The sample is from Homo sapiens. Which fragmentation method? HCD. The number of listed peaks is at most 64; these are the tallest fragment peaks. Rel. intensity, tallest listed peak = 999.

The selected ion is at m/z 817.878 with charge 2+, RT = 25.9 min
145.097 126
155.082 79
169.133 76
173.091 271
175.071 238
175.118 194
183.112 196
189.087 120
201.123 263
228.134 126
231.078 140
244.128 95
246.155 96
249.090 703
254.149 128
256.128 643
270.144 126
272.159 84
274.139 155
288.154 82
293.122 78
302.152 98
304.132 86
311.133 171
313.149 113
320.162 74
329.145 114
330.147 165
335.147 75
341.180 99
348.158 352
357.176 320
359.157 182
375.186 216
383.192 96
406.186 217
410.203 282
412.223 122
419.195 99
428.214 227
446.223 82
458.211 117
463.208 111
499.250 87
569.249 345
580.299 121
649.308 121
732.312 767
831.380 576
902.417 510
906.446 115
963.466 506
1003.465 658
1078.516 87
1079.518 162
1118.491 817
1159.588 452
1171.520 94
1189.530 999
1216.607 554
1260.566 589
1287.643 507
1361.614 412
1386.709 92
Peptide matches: {"SSVTAADTAVYYC[Carbamidomethyl]AR": "high"}
Modifications: carbamidomethylation on C13
Formula: C69H107N19O25S
Cleavages seen: 13 of 14
Assignments: int. TA-CO at 145.097 | int. TA-H2O at 155.082 | int. TA at 173.091 | b2 at 175.071 | y1 at 175.118 | int. VT-H2O at 183.112 | int. VT at 201.123 | int. TAA at 244.128 | y2 at 246.155 | int. VTA-H2O at 254.149 | b3-H2O at 256.128 | int. SVT-H2O at 270.144 | int. VTA at 272.159 | b3 at 274.139 | int. SVT at 288.154 | b4-H2O at 357.176 | int. TAAD at 359.157 | b4 at 375.186 | y3 at 406.186 | b5-H2O at 428.214 | b5 at 446.223 | b6-H2O at 499.250 | y4 at 569.249 | y5 at 732.312 | y6 at 831.380 | y7 at 902.417 | y8 at 1003.465 | y9 at 1118.491 | y10-H2O at 1171.520 | y10 at 1189.530 | y11 at 1260.566 | y12 at 1361.614
Another precursor seems to contribute: M[Oxidation]TVAGPVGGSLSVQC[Carbamidomethyl]R (2+, m/z 817.90): b2 at 249.090 | y2 at 335.147 | b3 at 348.158 | b4 at 419.195 | y3 at 463.208 | y5 at 649.308 | y8 at 906.446 | y9 at 963.466 | y11 at 1159.588 | y12 at 1216.607 | y13 at 1287.643 | y14 at 1386.709